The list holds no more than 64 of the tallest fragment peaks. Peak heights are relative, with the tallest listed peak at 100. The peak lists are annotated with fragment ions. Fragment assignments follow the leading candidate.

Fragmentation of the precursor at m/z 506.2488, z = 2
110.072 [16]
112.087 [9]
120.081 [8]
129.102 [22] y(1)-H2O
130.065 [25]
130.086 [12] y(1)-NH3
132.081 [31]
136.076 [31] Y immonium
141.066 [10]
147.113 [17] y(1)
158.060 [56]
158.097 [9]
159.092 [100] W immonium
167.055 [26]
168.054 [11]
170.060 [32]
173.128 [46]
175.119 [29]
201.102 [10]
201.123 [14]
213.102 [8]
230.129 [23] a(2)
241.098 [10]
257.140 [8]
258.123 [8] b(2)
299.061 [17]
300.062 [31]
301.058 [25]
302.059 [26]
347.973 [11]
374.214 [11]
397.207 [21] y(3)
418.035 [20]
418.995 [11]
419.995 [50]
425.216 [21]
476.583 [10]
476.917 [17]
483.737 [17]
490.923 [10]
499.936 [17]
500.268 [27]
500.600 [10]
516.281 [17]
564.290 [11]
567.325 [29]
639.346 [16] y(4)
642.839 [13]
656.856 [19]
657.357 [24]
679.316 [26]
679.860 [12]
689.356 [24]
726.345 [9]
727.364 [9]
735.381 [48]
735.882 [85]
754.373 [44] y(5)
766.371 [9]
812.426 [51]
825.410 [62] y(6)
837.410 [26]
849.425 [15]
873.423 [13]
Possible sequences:
1. WADK[+114.0429]SYK (prob. 0.99)
Modifications: a diglycine remnant of ubiquitin on K4
Formula: C46H66N12O14
Calculated monoisotopic mass: 1010.4821 Da
Precursor mass error: +0.9 ppm
Explained intensity: 24%
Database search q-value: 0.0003
Protein's organism: Phaffia rhodozyma
Observed mass: 1010.483 Da

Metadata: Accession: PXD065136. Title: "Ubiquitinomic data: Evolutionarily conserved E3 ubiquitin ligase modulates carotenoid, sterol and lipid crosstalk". Sample origin: Phaffia rhodozyma. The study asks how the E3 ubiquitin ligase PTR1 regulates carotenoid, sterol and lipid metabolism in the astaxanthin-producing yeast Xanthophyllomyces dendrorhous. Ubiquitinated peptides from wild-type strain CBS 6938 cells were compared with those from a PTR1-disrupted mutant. Experimental condition: strain: CBS 6938; genotype: wild type; material: cells; time: 12 h culture; extract: K-ε-GG ubiquitin remnant peptide enrichment. Enzyme: trypsin. Instrument: Q Exactive HF-X, HCD.